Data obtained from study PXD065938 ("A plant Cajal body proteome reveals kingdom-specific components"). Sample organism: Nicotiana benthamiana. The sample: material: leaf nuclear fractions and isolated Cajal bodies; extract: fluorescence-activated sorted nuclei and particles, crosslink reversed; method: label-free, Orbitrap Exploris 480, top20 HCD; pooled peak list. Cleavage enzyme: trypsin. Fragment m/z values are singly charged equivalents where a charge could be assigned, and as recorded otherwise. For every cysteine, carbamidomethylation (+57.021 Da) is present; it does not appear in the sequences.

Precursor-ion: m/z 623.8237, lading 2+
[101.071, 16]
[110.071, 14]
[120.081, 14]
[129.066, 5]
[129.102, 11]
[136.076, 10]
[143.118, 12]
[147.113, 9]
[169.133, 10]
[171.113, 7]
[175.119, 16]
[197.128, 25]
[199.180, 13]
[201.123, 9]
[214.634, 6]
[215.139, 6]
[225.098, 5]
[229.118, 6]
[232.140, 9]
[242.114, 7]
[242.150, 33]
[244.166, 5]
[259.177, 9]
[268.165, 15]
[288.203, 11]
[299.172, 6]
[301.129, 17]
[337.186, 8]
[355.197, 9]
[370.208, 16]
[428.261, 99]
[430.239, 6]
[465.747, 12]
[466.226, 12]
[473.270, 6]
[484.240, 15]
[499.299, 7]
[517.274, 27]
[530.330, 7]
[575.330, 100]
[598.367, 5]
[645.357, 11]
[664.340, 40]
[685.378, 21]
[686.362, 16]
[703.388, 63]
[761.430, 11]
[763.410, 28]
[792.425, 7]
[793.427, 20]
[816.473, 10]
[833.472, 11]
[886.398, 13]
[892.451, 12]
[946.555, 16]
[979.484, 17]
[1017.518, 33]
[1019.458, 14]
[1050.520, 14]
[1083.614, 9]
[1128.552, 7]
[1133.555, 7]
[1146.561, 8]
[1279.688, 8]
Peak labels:
175.12  y1 +R
430.24  y4 +PAS
517.27  y5 +S
664.34  y6 +F
763.41  y7 +V
892.45  y8 +E
979.48  y9 +S
1050.52  y10 +A
197.13  b2 +[Delta:H(2)C(2)]-IG
268.17  b3 +A
355.20  b4 +S
484.24  b5 +E
337.19  b4-H2O
466.23  b5-H2O
169.13  a2
120.08  immonium F
Match: [Delta:H(2)C(2)]-IGASEVFSPASR
Confidence: likely
Observed mass: 1245.633 Da